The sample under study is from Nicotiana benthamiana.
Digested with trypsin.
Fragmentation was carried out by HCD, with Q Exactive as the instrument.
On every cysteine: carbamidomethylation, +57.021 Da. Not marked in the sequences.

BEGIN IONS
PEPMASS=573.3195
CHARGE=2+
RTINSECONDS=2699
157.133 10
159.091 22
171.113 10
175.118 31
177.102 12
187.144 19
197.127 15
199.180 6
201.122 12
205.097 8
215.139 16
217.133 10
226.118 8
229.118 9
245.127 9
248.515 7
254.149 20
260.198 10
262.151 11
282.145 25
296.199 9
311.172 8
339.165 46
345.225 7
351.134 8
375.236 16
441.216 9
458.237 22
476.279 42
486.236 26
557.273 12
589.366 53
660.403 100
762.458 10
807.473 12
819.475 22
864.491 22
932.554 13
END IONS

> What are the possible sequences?
#1 [Gln->pyro-Glu]-QGLGFALTLSR 0.99

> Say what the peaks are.
171.113 GL internal, 175.118 y1, 177.102 GF-CO internal, 187.144 LT-CO internal, 197.127 LT-H2O internal, 201.122 LS internal, 205.097 GF internal, 215.139 LT internal, 245.127 y2-NH3, 254.149 a3, 262.151 y2, 282.145 b3, 311.172 a4, 339.165 b4, 375.236 y3, 458.237 a5, 476.279 y4, 486.236 b5, 557.273 b6, 589.366 y5, 660.403 y6, 807.473 y7, 864.491 y8

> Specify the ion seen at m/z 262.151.
The peak at m/z 262.151 is assigned to y2, which represents the last 2 residues (SR), charge 1+.

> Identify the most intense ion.
Peak m/z 660.403 -> y6: the last 6 residues (ALTLSR), charge 1+.

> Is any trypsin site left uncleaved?
No missed sites.

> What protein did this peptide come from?
monodehydroascorbate reductase (NADH) (LOC104218023, A0A1U7VK36, Nicotiana sylvestris), residues 418 to 428 (shared; other genes: 1).